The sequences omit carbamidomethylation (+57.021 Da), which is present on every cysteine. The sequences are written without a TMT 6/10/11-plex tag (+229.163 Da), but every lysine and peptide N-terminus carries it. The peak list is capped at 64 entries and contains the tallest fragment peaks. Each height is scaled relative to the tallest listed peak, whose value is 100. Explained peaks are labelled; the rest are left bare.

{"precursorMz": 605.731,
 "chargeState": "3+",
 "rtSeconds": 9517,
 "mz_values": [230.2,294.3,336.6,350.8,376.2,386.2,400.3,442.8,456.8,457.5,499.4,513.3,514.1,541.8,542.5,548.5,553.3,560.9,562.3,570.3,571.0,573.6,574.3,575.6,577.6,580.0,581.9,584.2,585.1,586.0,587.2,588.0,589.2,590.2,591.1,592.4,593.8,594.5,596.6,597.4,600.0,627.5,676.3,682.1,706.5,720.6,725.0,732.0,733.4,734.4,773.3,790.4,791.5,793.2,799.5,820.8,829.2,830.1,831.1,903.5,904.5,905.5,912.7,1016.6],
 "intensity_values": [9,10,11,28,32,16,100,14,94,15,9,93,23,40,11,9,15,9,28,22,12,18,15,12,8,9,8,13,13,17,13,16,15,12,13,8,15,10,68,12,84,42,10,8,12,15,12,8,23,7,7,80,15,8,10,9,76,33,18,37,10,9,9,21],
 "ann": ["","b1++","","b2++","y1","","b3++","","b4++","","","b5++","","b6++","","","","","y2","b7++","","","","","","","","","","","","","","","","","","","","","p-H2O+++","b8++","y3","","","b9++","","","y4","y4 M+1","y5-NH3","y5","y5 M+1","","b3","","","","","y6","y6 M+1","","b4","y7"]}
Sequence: KIVILGGNWK, very high
PTMs: only the fixed ones
Formula: C78[13C]12H150N17[15N]3O18
Matched intensity: 56%
Bond coverage: 9 of 9
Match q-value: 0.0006

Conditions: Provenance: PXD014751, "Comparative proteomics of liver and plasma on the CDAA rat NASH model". The sample derives from Rattus norvegicus. Recorded for this sample: strain: Han Wistar (RjHan:WI); time: 12 weeks on diet; diet: CDAA and CSAA animals mixed in one TMT plex. Protease: trypsin. Instrument = Orbitrap Fusion Lumos; fragmentation = CID. Fragment m/z values are accurate only to about 0.5.